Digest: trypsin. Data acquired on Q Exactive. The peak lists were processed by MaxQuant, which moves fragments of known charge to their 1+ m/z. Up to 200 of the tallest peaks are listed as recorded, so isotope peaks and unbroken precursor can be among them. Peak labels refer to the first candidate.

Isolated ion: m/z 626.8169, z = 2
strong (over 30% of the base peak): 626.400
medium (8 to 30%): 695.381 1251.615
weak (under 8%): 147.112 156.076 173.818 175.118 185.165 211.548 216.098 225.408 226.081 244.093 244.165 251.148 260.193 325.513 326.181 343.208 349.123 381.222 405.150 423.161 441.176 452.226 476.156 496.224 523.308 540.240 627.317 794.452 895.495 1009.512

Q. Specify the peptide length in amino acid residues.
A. Length: 11 residues.

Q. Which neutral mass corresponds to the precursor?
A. 1251.619 Da, found by subtracting 1.00728 from the m/z and multiplying the difference by 2.

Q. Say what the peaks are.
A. 147.11 y1 | 216.10 a2 | 226.08 b2-H2O | 244.09 b2 | 244.17 y2 | 251.15 int. IH | 381.22 y3 | 441.18 b4-H2O | 452.23 int. SNIH | 540.24 b5-H2O | 695.38 y6 | 794.45 y7 | 895.50 y8

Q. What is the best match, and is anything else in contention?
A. ENNTVSNIHPK (very high)